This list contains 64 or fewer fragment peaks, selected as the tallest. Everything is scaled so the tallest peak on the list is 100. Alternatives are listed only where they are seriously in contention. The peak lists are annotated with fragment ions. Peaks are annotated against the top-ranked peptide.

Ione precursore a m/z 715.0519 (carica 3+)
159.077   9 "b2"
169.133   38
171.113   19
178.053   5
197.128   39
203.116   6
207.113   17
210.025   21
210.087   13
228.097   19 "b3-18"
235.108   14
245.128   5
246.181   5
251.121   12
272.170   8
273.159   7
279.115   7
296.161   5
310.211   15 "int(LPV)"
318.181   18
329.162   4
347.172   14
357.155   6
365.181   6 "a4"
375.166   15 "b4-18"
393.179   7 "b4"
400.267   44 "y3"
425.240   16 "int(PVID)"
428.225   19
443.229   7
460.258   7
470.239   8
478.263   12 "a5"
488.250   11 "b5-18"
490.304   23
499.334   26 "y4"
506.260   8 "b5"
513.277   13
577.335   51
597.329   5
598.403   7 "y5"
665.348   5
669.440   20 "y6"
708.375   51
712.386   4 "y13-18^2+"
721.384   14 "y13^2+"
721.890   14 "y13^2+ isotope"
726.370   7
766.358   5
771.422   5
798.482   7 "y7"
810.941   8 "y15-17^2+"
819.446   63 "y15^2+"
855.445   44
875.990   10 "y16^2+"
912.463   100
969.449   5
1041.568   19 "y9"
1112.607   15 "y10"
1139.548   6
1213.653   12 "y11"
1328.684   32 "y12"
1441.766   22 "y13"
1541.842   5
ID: GTSFLPVIDTAENEAVVPRK, near certain
Formula: C95H155N25O31; Precursor error: +0.8 ppm; Matched intensity: 41%; Cleavages seen: 13 of 19; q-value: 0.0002

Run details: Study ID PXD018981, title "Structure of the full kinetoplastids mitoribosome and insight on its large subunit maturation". Species in the dataset: Leishmania tarentolae and Trypanosoma cruzi cruzi. Cleaved with trypsin. Data acquired on Q Exactive.